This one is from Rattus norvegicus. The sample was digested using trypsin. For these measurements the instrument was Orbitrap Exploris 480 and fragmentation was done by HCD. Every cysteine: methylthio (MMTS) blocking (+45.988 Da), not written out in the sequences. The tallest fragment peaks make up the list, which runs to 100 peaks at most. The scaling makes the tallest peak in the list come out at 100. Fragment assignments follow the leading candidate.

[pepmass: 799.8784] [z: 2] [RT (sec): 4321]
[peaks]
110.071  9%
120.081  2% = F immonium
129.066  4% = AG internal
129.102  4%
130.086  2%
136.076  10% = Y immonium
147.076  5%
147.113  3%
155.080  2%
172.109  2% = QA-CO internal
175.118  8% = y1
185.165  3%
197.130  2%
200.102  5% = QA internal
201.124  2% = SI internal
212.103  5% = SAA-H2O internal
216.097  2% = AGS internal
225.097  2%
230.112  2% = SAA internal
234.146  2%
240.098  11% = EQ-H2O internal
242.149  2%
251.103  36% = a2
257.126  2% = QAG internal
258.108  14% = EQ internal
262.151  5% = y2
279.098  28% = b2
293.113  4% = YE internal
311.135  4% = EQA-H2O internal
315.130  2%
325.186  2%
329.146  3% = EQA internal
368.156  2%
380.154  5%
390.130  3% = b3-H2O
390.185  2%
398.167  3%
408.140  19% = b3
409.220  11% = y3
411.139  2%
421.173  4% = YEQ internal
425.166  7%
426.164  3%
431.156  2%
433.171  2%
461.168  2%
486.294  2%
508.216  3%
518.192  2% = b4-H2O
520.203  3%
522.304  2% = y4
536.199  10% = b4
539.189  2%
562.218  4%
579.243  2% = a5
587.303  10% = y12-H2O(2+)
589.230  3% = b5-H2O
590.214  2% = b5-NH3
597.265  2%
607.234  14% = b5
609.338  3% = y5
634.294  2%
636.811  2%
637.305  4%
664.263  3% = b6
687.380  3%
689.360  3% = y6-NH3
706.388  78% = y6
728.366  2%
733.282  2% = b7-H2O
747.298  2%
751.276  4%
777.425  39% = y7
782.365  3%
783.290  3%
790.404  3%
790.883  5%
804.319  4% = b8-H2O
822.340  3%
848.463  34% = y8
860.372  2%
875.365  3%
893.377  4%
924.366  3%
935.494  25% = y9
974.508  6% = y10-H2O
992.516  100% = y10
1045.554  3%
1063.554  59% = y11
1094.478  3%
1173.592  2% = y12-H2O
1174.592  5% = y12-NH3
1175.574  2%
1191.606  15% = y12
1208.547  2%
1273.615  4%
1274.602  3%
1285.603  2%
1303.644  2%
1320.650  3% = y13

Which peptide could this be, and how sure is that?
DYEQAGSAAPSIFSR [0.99]

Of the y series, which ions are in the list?
y1, y2, y3, y4, y5, y6, y7, y8, y9, y10, y11, y12 and y13.

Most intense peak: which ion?
For m/z 992.516, the assignment is y10: the last 10 residues (GSAAPSIFSR), charge 1+.